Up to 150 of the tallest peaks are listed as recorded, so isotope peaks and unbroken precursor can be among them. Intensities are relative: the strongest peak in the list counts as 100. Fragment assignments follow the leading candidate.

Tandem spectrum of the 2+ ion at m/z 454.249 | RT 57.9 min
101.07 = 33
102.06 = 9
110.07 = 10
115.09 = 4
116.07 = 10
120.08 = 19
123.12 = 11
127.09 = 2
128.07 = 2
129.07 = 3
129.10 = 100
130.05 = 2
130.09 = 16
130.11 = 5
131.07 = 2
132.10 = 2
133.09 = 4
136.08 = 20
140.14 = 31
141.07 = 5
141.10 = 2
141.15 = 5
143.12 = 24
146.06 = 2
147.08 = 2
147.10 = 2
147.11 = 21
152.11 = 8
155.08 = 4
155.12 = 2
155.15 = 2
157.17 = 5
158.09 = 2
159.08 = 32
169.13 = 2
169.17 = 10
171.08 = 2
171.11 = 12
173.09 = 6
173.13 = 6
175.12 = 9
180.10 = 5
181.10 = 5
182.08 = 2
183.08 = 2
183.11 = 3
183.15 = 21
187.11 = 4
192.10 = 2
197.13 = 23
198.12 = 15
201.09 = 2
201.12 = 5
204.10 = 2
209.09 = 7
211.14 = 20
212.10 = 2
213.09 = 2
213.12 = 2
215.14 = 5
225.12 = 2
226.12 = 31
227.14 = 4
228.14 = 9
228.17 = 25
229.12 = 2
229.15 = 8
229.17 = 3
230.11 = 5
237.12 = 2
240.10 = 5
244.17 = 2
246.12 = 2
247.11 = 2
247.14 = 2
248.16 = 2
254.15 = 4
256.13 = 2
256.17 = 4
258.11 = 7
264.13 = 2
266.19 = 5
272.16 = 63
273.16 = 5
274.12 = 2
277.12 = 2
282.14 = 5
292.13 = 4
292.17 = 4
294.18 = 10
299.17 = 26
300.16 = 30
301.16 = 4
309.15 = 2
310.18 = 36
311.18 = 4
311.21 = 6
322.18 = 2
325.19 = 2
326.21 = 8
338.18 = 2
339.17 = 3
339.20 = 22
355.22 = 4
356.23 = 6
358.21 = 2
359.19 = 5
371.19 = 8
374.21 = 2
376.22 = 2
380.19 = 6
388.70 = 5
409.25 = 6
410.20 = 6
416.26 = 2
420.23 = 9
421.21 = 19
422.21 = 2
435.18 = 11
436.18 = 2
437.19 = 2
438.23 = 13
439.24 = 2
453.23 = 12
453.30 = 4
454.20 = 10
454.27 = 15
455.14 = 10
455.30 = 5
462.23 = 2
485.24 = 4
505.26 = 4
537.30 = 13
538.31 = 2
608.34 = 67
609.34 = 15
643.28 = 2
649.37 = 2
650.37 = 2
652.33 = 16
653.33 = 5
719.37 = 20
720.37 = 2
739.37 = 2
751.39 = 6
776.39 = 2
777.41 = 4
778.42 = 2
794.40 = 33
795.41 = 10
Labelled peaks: 147.11 y_1 +K | 310.18 y_2 +Y | 438.23 y_3 +Q | 537.30 y_4 +V | 608.34 y_5 +A | 794.40 y_6 +E(+57.02) | 300.16 b_2 +LE(+57.02) | 371.19 b_3 +A | 129.10 y_1-H2O | 130.09 y_1-NH3 | 292.17 y_2-H2O | 420.23 y_3-H2O | 421.21 y_3-NH3 | 776.39 y_6-H2O | 388.70 y_6-H2O^2+ | 282.14 b_2-H2O | 272.16 a_2 | 299.17 internal-AVQ | 462.23 internal-AVQY | 485.24 internal-E(+57.02)AVQ | 101.07 Q immonium | 136.08 Y immonium | 130.11 y_1-H2O isotope | 273.16 a_2 isotope | 301.16 b_2 isotope | 311.18 y_2 isotope | 422.21 y_3-NH3 isotope | 439.24 y_3 isotope | 538.31 y_4 isotope | 609.34 y_5 isotope | 795.41 y_6 isotope
Best match: LE(+57.02)AVQYK
Est. probability: 50%
Alternative assignments: (+57.02)-LEAVQYK, probability 40%

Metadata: organism=Homo sapiens. The sample: material: skin stratum corneum (tape strip); clinical group: normal skin. Proteolysis was carried out with trypsin. Precursors were fragmented using HCD; instrument: Q Exactive.